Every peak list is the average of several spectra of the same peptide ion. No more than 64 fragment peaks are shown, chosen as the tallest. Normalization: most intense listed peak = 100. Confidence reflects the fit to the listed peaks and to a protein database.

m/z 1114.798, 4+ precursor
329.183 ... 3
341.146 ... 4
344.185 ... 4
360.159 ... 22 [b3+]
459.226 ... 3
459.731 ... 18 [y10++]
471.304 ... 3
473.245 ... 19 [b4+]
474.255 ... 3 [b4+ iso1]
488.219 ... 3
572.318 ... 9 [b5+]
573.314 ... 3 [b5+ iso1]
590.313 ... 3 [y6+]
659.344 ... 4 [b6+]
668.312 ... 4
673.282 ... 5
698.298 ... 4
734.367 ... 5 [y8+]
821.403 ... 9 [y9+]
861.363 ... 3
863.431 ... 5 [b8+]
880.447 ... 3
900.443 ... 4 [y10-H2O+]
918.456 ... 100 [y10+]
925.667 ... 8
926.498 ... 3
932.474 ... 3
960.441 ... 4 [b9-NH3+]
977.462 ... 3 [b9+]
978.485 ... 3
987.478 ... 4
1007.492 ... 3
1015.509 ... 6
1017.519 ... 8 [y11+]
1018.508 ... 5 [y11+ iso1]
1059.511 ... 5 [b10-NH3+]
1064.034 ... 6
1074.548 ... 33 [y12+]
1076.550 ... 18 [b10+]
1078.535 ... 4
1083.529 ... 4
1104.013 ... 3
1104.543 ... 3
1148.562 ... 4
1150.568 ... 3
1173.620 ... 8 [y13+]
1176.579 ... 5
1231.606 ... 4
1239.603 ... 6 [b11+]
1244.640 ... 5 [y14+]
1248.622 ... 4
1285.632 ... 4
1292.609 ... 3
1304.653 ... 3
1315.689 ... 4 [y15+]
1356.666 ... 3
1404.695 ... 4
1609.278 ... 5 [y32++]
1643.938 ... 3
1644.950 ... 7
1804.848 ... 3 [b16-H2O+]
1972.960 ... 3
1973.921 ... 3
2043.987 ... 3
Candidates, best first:
1) DMILVSGFNVYPN[Deamidated]EIEDVVMQHPGVQEVAAVGVPSGSSGEAVK (very likely)
Mods: deamidation on N13; Elemental formula: C195H307N49O66S2; Share of listed intensity explained: 68%; Cleavages seen: 17 of 42; Source protein: Long-chain-fatty-acid--CoA ligase (fadD, P69451); Residues: 456-498; Species: Escherichia coli; Order not fixed by the main ion series: D1-I3, G7-F8, P12-V28, G36-S37, S38-K43

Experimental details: Material from Escherichia coli was analysed. Which fragmentation method? HCD.